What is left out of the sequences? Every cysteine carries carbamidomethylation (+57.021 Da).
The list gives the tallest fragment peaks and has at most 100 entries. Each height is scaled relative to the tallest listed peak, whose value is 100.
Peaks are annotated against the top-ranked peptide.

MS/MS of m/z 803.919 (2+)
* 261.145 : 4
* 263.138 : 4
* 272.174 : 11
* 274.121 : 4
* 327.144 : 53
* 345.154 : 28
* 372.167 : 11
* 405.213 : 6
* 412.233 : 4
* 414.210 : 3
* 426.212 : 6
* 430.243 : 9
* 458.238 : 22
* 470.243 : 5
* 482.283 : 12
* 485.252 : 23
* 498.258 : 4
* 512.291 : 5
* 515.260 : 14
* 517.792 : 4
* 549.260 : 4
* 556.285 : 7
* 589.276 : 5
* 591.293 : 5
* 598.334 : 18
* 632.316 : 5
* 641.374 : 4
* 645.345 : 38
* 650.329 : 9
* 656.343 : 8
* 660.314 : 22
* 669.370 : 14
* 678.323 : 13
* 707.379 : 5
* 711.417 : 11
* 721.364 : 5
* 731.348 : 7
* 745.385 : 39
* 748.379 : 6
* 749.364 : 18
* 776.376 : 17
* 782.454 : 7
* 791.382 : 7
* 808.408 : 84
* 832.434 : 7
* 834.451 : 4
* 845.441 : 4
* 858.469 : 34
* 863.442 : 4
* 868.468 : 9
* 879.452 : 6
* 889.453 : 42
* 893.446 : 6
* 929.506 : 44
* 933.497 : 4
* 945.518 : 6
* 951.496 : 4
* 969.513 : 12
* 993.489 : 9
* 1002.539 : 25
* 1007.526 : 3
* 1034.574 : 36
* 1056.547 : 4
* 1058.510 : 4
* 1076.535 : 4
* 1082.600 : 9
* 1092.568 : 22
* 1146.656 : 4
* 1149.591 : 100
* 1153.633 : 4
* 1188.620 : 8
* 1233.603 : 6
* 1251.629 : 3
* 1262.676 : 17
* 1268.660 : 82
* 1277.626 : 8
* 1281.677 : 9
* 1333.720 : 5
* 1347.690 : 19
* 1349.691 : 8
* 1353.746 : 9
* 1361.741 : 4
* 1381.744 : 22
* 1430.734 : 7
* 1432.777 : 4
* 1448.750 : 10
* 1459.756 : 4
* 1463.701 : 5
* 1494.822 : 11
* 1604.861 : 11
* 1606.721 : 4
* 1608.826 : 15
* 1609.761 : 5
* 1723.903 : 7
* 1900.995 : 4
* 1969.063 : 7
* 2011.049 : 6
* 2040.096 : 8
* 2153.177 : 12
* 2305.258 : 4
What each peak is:
261.145: y2
327.144: b3-18
345.154: b3
372.167: AYH internal
405.213: IGYA internal
414.210: YHL internal
430.243: a4
458.238: b4
485.252: IAYH internal
515.260: b5
650.329: a6
656.343: y5-18
660.314: b6-18
678.323: b6
721.364: a7
731.348: b7-18
745.385: y6
749.364: b7
858.469: y7
929.506: y8
1092.568: y9
1149.591: y10
1233.603: b11
1262.676: y11
1430.734: y12-18
1448.750: y12
1459.756: b13
Match: ASWIGYAIAYHLLE
Estimated confidence: 99%
Lower-ranked matches: none
Mods: none
Monoisotopic mass: 1605.8191 Da
Cleavages seen: 10 of 13
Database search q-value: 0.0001
Protein match: N-alpha-acetyltransferase 15, NatA auxiliary subunit (Naa15, Q80UM3)
Position in protein: 149-162
Neutral mass: 1605.823 Da

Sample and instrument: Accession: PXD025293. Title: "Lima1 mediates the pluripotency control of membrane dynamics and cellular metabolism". This sample is of Mus musculus origin. The sample: treatment: proximity-dependent biotinylation of Lima1 interactors; extract: anti-biotin antibody enrichment of biotinylated peptides. Enzyme: trypsin. Run on timsTOF Pro. Fragment peaks have been charge-reduced to 1+ wherever their charge could be determined.